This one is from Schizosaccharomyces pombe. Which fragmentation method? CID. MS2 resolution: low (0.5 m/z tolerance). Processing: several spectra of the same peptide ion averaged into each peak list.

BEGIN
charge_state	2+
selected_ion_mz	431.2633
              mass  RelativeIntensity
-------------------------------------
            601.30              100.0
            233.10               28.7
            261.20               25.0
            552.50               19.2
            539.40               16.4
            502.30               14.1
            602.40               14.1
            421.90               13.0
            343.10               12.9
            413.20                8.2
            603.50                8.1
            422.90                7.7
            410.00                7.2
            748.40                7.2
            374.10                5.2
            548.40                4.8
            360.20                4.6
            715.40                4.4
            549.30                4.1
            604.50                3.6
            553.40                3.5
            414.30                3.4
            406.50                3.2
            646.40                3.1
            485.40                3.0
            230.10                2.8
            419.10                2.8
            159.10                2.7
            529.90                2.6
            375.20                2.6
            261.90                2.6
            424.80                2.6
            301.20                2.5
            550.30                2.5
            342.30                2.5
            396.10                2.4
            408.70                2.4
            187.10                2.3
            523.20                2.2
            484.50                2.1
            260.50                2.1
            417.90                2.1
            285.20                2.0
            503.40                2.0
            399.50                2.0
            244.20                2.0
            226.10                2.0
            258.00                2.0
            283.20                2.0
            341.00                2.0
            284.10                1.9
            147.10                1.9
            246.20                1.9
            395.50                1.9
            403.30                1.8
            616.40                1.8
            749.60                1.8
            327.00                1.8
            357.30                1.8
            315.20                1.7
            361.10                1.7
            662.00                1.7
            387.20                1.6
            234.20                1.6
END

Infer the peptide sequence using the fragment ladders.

At charge 2+, a precursor m/z of 431.2633 gives a neutral mass of 860.512 Da.

y series (read from the C-terminus; start 19.018, water plus a proton):
y1 147.10: +128.08 = K/Q
y2 246.20: +99.10 = V
y4 502.30: +256.10 = possibly K/Q + K/Q
y5 601.30: +99.00 = V
y6 748.40: +147.10 = F
Gap between the last y ion and the whole peptide (MH+): 113.12 = L/I

b series (read from the N-terminus; start 1.007, a proton):
b2 261.20: +260.19 = maybe E + M, or F + L/I, or L/I + M(+15.99), or P + Y; order not shown
b3 360.20: +99.00 = V
b? 715.40: +355.20 = residues not identified by this step
Going from the last b ion to the whole peptide (MH+ minus water): 128.11 = K/Q

Together the steps give LFV[256.10 Da]V(K/Q), with each open stretch written as its mass. L is written for L/I.

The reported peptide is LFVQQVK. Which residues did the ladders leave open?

256.10: QQ, 256.117 by calculation
The peptide's calculated mass is 860.512 Da.

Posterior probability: 0.99
Peak labels: y1 (147.10), a2 (233.10), y2 (246.20), b2 (261.20), y5 2+ (301.20), b3 (360.20), y4 (502.30), y4 isotope (503.40), y5 (601.30), y5 isotope (602.40), b6 (715.40), y6 (748.40), y6 isotope (749.60)